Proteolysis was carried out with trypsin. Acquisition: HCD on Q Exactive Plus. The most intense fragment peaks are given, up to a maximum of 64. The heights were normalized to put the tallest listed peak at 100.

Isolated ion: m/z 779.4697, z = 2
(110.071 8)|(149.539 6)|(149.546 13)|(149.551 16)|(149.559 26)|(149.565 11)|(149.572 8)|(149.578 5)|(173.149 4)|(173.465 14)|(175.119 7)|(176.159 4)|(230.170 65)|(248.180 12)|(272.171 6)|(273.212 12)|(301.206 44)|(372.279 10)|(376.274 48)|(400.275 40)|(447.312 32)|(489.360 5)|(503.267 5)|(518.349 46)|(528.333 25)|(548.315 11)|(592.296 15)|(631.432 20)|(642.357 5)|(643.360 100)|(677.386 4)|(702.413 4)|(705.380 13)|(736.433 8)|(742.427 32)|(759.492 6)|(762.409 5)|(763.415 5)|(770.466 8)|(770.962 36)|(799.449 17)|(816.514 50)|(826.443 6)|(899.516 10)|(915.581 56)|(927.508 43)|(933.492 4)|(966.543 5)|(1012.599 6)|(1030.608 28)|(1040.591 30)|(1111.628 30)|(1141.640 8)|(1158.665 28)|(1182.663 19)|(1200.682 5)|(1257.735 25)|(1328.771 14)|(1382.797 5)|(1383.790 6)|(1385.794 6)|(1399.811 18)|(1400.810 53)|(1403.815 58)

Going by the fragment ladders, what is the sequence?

Since the precursor at m/z 779.4697 has charge 2+, its neutral mass is 1556.925 Da.

In the y series, reading runs from the C-terminus and begins at water plus a proton (19.018):
y1 376.274: +357.256 = K(+229.16)
y2 447.312: +71.038 = A
y3 518.349: +71.037 = A
y4 631.432: +113.083 = L/I
y5 759.492: +128.060 = Q
y6 816.514: +57.022 = G
y7 915.581: +99.067 = V
y8 1030.608: +115.027 = D
y9 1158.665: +128.057 = Q
y10 1257.735: +99.070 = V
Going from the last y ion to the whole peptide (MH+): 300.20 = A with the terminal +229.16

Reading from the N-terminal end, the b series starts at a proton (1.007):
b1 301.206: +300.199 = A with the terminal +229.16
b2 400.275: +99.069 = V
b3 528.333: +128.058 = Q
b4 643.360: +115.027 = D
b5 742.427: +99.067 = V
b6 799.449: +57.022 = G
b7 927.508: +128.059 = Q
b8 1040.591: +113.083 = L/I
b9 1111.628: +71.037 = A
b10 1182.663: +71.035 = A
From: last b ion; to: whole peptide (MH+ - H2O); difference: 357.26 = K(+229.16)

Match: [TMT6plex]-AVQDVGQIAAK[TMT6plex], calculated mass 1556.929 Da. Caveat: nothing in these steps tells L from I.

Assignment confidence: firm
Peaks accounted for: 376.274 y1+; 447.312 y2+; 518.349 y3+; 631.432 y4+; 759.492 y5+; 816.514 y6+; 915.581 y7+; 1030.608 y8+; 1158.665 y9+; 1257.735 y10+; 301.206 b1+; 400.275 b2+; 528.333 b3+; 643.360 b4+; 742.427 b5+; 799.449 b6+; 927.508 b7+; 1040.591 b8+; 1111.628 b9+; 1182.663 b10+; 1012.599 y8-H2O+; 1141.640 y9-NH3+; 273.212 a1+; 372.279 a2+; 899.516 a7+; 770.466 prec-H2O++; 770.962 prec-NH3++; 230.170 whole tag